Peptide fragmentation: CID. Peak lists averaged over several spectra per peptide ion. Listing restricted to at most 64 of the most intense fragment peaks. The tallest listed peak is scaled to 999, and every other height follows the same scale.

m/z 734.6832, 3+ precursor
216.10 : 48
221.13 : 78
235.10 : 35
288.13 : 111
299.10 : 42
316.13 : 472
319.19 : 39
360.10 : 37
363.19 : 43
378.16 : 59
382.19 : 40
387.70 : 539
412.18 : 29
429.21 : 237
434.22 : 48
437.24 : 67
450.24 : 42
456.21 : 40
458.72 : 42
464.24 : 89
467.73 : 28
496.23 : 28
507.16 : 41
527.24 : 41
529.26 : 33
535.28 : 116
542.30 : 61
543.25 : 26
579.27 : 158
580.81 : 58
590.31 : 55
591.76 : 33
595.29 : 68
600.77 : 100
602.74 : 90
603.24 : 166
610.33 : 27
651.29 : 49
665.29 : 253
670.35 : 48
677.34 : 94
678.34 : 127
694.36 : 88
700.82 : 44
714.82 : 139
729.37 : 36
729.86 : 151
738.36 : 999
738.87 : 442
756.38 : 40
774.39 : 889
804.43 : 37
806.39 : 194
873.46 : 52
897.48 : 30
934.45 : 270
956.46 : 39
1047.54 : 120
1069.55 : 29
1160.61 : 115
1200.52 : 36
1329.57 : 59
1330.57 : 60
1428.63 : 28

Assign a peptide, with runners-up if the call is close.
  FPHNVVFDEDEVPSGVDATK | firm, 99%

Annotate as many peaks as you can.
y3 319.19
int DED 360.10
b3 382.19
y8++ 387.70
y4 434.22
y9++ 437.24
int HNVV 450.24
int PSGVD 456.21
b4 496.23
int FDED 507.16
int PSGVDA 527.24
b9++ 543.25
y6 590.31
b10-H2O++ 591.76
b5 595.29
b10++ 600.77
b11++ 665.29
y7 677.34
b6 694.36
b12++ 714.82
y8-H2O 756.38
y8 774.39
y9 873.46
b8 956.46
b10 1200.52
b11 1329.57
b11 M+1 1330.57
b12 1428.63

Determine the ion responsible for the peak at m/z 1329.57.
The ion observed at m/z 1329.57 is b11. It represents the first 11 residues (FPHNVVFDEDE), charge 1+.